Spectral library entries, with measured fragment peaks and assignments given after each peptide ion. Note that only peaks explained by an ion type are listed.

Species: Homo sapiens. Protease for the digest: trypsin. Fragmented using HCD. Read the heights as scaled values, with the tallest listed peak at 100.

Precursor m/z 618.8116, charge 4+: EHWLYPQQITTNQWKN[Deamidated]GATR
{110.072, 7%} imm H
{136.077, 25%} imm Y
{159.093, 11%} imm W
{175.120, 10%} y1
{187.146, 5%} internal IT-CO
{197.130, 10%} internal IT-H2O
{198.125, 6%} internal PQ-CO
{203.103, 4%} internal TT
{215.140, 4%} internal IT
{226.120, 48%} internal PQ
{243.111, 9%} internal NQ
{249.100, 15%} b2-H2O
{267.111, 31%} b2
{272.175, 6%} internal WL-CO
{300.173, 5%} internal WL
{324.146, 4%} internal HW
{344.159, 4%} internal TNQ
{347.207, 4%} y3
{354.180, 27%} internal PQQ
{404.228, 56%} y4
{435.181, 18%} b3-H2O
{445.205, 6%} internal TTNQ
{453.191, 53%} b3
{477.731, 5%} b7(2+)
{502.234, 5%} y5-NH3
{519.256, 70%} y5
{529.757, 5%} y9-NH3(2+)
{538.274, 23%} y9(2+)
{541.761, 6%} b8(2+)
{548.266, 21%} b4-H2O
{566.277, 57%} b4
{580.287, 6%} y10-NH3(2+)
{581.969, 17%} y15(3+)
{588.797, 27%} y10(2+)
{639.320, 100%} y11(2+)
{647.351, 29%} y6
{687.354, 6%} y12-NH3(2+)
{695.862, 54%} y12(2+)
{701.344, 16%} a5
{711.329, 13%} b5-H2O
{729.340, 88%} b5
{750.886, 13%} y13-H2O(2+)
{751.381, 38%} y13-NH3(2+)
{759.892, 26%} y13(2+)
{826.396, 7%} b6
{833.431, 24%} y7
{872.447, 5%} y15(2+)
{944.471, 5%} y8-NH3
{954.454, 11%} b7
{961.493, 6%} y8
{1075.535, 10%} y9
{1082.510, 9%} b8
{1176.587, 5%} y10
{1277.641, 9%} y11
ID confidence: secure

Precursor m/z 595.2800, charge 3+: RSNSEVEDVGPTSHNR
{102.055, 11%} imm E
{110.071, 8%} imm H
{127.086, 5%} internal GP-CO
{155.081, 5%} internal GP
{171.112, 3%} internal PT-CO
{175.118, 8%} y1
{187.107, 4%} internal DV-CO
{199.071, 3%} internal SE-H2O
{199.107, 2%} internal PT
{215.102, 2%} internal DV
{217.081, 2%} internal SE
{225.098, 2%} internal SH
{227.065, 7%} internal ED-H2O
{229.117, 3%} internal EV
{245.076, 9%} internal ED
{257.129, 2%} y4(2+)
{278.626, 3%} b5-H2O(2+)
{287.631, 2%} b5(2+)
{289.161, 5%} y2
{298.648, 4%} y5-H2O(2+)
{307.653, 3%} y5(2+)
{337.165, 2%} b6(2+)
{344.143, 5%} internal VED
{347.173, 2%} y6-H2O(2+)
{356.179, 23%} y6(2+)
{358.182, 2%} b3
{375.684, 3%} y7-H2O(2+)
{384.689, 24%} y7(2+)
{401.687, 2%} b7(2+)
{409.193, 2%} y3-NH3
{426.219, 7%} y3
{434.223, 3%} y8(2+)
{445.213, 4%} b4
{459.202, 2%} b8(2+)
{496.220, 2%} y4-NH3
{513.251, 18%} y4
{546.262, 15%} a5
{557.228, 2%} b5-NH3
{574.256, 46%} b5
{614.298, 24%} y5
{645.328, 5%} a6
{655.312, 2%} b6-H2O
{673.324, 32%} b6
{693.338, 3%} y6-H2O
{694.325, 4%} y6-NH3
{711.351, 43%} y6
{750.361, 5%} y7-H2O
{751.346, 6%} y7-NH3
{768.372, 68%} y7
{774.372, 3%} a7
{802.366, 14%} b7
{867.440, 11%} y8
{899.380, 5%} b8-H2O
{900.371, 7%} b8-NH3
{917.393, 100%} b8
{982.466, 8%} y9
{1016.461, 9%} b9
{1045.488, 3%} a10
{1055.464, 2%} b10-H2O
{1073.482, 15%} b10
{1111.508, 4%} y10
ID confidence: secure

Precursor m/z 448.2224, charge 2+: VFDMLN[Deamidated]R
{120.082, 60%} imm F
{158.093, 3%} y1-NH3
{175.120, 23%} y1
{219.081, 3%} internal DM-CO
{219.150, 58%} a2
{235.109, 2%} internal FD-CO
{247.076, 5%} internal DM
{247.145, 10%} b2
{263.104, 4%} internal FD
{272.138, 2%} y2-H2O
{273.120, 4%} y2-NH3
{290.146, 3%} y2
{360.160, 2%} internal DML
{362.172, 7%} b3
{386.204, 3%} y3-NH3
{394.145, 2%} internal FDM
{403.231, 8%} y3
{534.273, 41%} y4
{631.286, 3%} y5-H2O
{632.277, 4%} y5-NH3
{649.301, 100%} y5
{778.358, 2%} y6-H2O
{779.350, 1%} y6-NH3
{796.370, 50%} y6
ID confidence: secure